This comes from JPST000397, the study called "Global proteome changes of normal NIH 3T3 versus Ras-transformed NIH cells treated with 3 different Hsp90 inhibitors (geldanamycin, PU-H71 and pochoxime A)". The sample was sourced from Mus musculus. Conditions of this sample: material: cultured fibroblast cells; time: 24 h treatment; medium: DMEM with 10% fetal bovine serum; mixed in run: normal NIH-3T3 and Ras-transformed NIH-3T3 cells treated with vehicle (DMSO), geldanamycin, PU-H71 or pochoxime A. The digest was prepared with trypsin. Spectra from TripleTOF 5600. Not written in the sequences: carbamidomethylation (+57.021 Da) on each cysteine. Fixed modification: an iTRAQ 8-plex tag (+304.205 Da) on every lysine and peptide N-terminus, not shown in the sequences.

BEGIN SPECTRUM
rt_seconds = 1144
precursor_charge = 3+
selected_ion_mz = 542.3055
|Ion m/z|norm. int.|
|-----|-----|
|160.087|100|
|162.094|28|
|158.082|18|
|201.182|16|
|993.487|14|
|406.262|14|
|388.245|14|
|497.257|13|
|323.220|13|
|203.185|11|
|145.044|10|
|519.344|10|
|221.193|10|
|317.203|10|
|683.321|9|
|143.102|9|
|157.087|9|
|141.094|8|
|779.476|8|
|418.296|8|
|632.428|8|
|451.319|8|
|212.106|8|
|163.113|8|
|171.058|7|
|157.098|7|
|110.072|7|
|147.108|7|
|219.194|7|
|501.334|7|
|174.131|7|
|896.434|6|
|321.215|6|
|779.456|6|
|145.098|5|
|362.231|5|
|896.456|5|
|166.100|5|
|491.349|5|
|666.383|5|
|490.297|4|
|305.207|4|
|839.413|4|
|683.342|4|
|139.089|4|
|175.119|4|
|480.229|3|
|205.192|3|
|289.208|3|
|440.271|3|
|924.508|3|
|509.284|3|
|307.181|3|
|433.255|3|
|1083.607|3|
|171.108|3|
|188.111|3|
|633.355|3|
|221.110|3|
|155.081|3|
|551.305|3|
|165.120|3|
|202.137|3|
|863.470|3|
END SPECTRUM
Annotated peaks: 175.119 = y1; 497.257 = y4; 683.321 = y6; 839.413 = y8; 896.434 = y9; 993.487 = y10; 406.262 = b1; 519.344 = b2; 632.428 = b3; 480.229 = y4-NH3; 501.334 = b2-H2O; 491.349 = a2; 110.072 = H immonium
Candidate: TILPGGVADQHGR (secure)
Modified residues: only the fixed ones
Molecular formula: C63[13C]7H117N22[15N]O21
Explained intensity: 19%
Backbone bonds with an ion: 8 of 12
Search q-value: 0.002
Taxon: Mus musculus
Observed mass: 1623.895 Da